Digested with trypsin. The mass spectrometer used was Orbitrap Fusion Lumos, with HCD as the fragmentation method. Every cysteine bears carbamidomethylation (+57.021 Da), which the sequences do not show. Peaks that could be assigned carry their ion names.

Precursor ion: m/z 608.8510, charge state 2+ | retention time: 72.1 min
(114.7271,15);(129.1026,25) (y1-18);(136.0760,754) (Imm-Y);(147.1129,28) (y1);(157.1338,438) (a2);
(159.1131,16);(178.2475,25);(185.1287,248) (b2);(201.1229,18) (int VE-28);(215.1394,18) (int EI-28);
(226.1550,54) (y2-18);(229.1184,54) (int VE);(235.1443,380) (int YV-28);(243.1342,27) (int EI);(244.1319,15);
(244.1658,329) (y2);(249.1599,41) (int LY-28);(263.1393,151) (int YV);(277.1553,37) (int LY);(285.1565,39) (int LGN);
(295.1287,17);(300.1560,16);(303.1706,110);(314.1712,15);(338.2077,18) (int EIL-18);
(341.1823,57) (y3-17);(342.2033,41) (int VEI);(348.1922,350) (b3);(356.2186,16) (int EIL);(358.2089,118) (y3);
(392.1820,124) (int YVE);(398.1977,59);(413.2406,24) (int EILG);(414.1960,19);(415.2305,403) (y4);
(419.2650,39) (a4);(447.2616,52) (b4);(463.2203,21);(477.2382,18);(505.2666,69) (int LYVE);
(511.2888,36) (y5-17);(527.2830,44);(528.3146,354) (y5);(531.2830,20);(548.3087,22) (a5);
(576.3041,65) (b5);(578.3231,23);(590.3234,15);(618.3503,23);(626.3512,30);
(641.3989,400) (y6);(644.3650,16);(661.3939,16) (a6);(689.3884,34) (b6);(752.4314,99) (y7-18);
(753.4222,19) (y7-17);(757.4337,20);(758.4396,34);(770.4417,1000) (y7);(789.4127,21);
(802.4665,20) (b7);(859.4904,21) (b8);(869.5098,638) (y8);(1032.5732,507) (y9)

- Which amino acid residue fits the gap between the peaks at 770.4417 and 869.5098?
  Difference 99.0681, in line with valine (V) (residue mass 99.0684).

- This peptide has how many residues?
  A total of 11 residues.

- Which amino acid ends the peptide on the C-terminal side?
  Lysine (K)

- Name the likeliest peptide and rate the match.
  ALYVEILGNPK
Probability correct: 99%
Competing matches: nothing close

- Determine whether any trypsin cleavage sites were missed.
  None present.

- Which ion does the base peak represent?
  The ion y7 accounts for m/z 770.4417: the last 7 residues (EILGNPK), charge 1+.